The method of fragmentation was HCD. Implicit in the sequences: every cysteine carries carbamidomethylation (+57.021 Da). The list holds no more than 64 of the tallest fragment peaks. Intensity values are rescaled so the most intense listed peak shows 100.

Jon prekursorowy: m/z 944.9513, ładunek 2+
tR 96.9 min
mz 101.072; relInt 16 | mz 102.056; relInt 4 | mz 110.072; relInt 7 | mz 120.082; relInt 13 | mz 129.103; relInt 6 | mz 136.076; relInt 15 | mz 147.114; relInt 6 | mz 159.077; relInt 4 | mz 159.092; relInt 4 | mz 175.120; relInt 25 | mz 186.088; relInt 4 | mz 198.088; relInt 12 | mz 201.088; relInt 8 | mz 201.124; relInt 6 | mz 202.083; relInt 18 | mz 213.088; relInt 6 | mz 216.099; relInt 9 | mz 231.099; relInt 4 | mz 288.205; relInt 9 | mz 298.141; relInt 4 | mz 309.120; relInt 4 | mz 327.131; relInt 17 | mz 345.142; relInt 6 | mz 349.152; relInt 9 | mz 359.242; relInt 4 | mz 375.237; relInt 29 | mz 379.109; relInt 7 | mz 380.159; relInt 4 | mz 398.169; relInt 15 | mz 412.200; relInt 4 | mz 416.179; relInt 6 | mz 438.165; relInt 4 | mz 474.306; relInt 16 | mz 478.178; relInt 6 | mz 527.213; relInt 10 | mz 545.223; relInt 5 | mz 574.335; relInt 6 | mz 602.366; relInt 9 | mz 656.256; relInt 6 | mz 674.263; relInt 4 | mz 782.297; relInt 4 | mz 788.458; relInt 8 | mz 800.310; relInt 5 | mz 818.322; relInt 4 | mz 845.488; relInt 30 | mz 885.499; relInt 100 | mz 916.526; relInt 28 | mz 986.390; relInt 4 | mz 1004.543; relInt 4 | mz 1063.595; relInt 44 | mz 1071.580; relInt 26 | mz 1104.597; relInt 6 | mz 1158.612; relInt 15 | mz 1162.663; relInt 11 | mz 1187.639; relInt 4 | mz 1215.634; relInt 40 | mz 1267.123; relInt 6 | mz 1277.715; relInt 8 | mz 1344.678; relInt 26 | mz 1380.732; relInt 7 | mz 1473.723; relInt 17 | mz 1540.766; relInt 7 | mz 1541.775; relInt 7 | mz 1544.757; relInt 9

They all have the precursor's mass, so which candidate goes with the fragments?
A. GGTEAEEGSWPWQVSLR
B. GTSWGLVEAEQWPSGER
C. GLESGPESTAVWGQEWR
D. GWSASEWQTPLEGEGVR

Option A.

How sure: high, 99%
Labelled peaks:
Q immonium: 101.072
E immonium: 102.056
int(GT): 159.077
W immonium: 159.092
y_1: 175.120
b_3-H2O: 198.088
int(EA): 201.088
int(SL): 201.124
int(TE-H2O): 213.088
b_3: 216.099
int(TE): 231.099
y_2: 288.205
b_4-H2O: 327.131
b_4: 345.142
y_3: 375.237
b_5-H2O: 398.169
int(PWQ): 412.200
b_5: 416.179
y_4: 474.306
b_6-H2O: 527.213
b_6: 545.223
y_5: 602.366
b_7-H2O: 656.256
b_7: 674.263
b_9-H2O: 800.310
b_9: 818.322
y_7: 885.499
b_10-H2O: 986.390
y_8: 1071.580
y_9: 1158.612
y_10: 1215.634
y_11: 1344.678
y_12: 1473.723
y_13: 1544.757